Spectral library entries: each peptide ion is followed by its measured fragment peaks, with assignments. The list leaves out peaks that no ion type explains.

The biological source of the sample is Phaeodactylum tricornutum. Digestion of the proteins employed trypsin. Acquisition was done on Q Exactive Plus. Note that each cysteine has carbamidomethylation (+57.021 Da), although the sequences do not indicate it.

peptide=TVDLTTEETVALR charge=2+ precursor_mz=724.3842
mass=173.128, height=999 a2 | mass=175.119, height=334 y1 | mass=201.123, height=585 b2 | mass=316.149, height=613 b3 | mass=359.237, height=115 y3 |
mass=559.358, height=143 y5 | mass=688.399, height=210 y6 | mass=817.440, height=307 y7 | mass=918.484, height=588 y8 | mass=1019.534, height=657 y9 |
mass=1247.644, height=815 y11
Confidence: 99%